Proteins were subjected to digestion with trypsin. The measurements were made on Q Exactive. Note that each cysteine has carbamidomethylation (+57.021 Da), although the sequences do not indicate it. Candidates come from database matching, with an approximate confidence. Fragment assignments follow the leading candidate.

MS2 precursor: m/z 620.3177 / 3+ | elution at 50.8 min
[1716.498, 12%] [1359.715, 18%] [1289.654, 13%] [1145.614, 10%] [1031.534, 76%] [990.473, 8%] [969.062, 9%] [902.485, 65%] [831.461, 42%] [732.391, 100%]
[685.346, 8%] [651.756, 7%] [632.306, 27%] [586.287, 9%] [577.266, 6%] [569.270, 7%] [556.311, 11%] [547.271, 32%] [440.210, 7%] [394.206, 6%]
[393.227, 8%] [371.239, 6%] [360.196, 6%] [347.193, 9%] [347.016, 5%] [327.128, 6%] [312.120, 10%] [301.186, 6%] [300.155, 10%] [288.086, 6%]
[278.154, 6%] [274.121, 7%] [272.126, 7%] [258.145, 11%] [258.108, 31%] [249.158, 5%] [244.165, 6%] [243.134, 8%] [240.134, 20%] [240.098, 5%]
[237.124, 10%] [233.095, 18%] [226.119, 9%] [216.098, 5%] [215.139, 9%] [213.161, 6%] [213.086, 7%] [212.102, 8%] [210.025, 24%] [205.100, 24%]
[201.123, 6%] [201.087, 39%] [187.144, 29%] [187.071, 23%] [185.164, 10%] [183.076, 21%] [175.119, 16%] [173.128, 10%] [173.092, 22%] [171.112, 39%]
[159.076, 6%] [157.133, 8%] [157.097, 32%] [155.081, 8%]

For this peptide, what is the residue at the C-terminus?
Lysine, K.

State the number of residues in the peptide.
19 amino acid residues.

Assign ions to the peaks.
- 347.193: y_3 +AEK
- 547.271: y_5 +AE
- 732.391: y_7 +GK
- 831.461: y_8 +V
- 902.485: y_9 +A
- 1031.534: y_10 +E
- 1359.715: y_14
- 171.112: b_2 +IG
- 300.155: b_3 +E
- 258.145: y_2-H2O
- 216.098: internal AGS
- 240.098: internal GEA-H2O
- 258.108: internal GEA
- 272.126: internal AEA

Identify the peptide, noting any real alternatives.
IGEAEAGSIEAVGKAEAEK
Match confidence: 0.99

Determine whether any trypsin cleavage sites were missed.
Yes; the enzyme missed 1, after K14.

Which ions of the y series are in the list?
y3, y5, y7, y8, y9, y10 and y14.